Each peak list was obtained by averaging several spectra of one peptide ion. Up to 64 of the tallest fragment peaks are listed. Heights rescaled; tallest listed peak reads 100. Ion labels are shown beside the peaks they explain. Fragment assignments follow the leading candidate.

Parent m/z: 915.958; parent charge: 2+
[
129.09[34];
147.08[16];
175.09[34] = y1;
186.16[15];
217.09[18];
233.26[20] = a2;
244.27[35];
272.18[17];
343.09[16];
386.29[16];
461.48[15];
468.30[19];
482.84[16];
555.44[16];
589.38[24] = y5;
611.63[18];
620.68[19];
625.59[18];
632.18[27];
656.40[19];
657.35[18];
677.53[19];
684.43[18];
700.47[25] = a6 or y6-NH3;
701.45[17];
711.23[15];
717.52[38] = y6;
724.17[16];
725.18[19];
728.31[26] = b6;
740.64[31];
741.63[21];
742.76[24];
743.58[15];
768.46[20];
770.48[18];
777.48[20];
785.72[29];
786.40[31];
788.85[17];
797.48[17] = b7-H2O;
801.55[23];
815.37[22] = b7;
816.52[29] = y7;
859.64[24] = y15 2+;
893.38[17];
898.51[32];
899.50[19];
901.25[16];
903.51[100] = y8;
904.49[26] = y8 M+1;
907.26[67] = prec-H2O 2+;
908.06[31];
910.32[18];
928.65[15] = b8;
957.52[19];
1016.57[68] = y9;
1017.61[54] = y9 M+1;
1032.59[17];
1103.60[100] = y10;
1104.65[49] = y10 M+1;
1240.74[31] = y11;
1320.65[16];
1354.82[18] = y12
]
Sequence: LFSENHSISVQQQSAR
Estimated confidence: 99%
Also possible: none found
Modifications: none
Chemical formula: C77H123N25O27
Intensity explained: 47%

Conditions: Origin (species): Zea mays. Peptides were fragmented with HCD. Expect fragment mass errors of up to 0.5 m/z.